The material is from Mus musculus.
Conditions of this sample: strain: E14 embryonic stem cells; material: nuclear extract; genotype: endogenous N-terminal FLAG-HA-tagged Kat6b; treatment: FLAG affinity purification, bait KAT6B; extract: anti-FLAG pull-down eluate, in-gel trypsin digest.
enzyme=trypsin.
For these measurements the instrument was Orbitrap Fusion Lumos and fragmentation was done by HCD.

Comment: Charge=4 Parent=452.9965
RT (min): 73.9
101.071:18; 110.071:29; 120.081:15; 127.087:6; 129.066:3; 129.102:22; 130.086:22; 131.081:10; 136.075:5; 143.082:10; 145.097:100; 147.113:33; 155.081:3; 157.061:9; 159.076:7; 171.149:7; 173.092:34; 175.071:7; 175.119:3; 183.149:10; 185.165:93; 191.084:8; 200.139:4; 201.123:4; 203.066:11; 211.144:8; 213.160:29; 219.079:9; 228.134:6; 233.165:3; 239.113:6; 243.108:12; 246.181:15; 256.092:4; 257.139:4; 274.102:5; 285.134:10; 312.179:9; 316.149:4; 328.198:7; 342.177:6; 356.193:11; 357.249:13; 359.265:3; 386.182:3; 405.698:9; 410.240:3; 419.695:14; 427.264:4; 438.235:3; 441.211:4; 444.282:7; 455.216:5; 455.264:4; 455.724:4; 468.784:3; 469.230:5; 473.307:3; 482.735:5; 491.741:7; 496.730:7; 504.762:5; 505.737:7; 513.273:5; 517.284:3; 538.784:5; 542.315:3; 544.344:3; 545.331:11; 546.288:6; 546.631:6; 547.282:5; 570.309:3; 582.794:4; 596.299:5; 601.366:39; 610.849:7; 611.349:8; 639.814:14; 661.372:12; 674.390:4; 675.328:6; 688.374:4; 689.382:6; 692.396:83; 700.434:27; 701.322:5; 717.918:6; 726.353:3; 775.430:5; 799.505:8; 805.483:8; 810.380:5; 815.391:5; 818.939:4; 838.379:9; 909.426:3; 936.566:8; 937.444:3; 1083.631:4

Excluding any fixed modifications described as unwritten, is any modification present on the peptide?
No, none.

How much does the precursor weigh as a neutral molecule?
Take the m/z, subtract 1.00728, multiply what remains by 4, and you get 1807.957 Da.

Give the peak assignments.
110.071 immonium H, 120.081 immonium F, 129.102 y1-H2O, 130.086 y1-NH3, 145.097 a2, 147.113 y1, 155.081 b2-H2O, 173.092 b2, 228.134 int VGA, 243.108 int GAN, 246.181 y2, 256.092 int ASD-H2O, 274.102 int ASD, 316.149 int SDL, 342.177 int VGAN, 356.193 int GANI, 359.265 y3, 386.182 int THF, 468.784 y9^2+, 473.307 y4, 496.730 b9-H2O^2+, 505.737 b9^2+, 517.284 y14^3+, 542.315 y10^2+, 544.344 y5, 601.366 y6, 610.849 y11^2+, 611.349 y11^2+ 13C, 661.372 y12^2+, 700.434 y7, 717.918 y13^2+, 775.430 y14^2+, 799.505 y8, 818.939 y15^2+, 936.566 y9, 1083.631 y10

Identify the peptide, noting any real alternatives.
TASDLTHFHVVGANIVK (confidence 99%)
Probable co-eluting peptide: VIFTSPIK (2+, m/z 452.78): 213.160 b2, 357.249 y3, 444.282 y4, 545.331 y5, 692.396 y6, 805.483 y7